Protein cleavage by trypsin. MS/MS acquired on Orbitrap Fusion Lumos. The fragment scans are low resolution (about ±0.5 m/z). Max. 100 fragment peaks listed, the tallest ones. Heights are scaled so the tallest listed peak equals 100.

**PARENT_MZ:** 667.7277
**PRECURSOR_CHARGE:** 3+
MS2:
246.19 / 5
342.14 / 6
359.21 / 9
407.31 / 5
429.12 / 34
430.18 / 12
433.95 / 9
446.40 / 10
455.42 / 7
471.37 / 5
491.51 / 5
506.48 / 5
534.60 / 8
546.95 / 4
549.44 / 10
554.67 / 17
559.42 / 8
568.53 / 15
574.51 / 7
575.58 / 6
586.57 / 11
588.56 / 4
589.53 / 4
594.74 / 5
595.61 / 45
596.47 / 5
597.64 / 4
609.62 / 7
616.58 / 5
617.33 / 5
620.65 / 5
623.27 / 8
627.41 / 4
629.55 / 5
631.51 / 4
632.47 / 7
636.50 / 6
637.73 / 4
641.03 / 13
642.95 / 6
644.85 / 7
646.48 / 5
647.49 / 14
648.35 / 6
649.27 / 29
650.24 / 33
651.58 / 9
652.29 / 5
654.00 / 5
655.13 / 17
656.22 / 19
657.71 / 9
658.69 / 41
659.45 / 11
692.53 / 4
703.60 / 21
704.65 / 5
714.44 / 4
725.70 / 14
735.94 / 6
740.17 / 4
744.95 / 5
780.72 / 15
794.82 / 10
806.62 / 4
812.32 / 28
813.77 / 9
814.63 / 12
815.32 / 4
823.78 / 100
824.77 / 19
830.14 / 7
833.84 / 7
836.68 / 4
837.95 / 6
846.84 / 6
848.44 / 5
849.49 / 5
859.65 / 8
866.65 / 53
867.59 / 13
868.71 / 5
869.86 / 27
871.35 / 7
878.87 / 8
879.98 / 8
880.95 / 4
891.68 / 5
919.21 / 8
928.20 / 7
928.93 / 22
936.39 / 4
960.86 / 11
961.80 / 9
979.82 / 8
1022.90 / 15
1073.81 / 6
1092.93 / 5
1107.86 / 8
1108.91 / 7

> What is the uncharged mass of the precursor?
The value is 2000.161 Da, the product of (m/z − 1.00728) and 3.

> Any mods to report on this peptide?
No modifications to list.

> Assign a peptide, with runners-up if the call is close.
1. ELLPVLFPLLYEQTVVK - confident

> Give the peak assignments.
823.78: y14²⁺
866.65: y7
595.61: y10²⁺
650.24: b11²⁺
869.86: b15-H2O²⁺
703.60: y6
568.53: b10²⁺
1022.90: b9
647.49: b6-H2O
725.70: y12²⁺
867.59: y7 M+1
641.03: b11-H2O²⁺
446.40: y4
433.95: y7²⁺
878.87: b15²⁺
979.82: y8
574.51: y5
648.35: b6-H2O M+1
704.65: y6 M+1
246.19: y2
1092.93: y9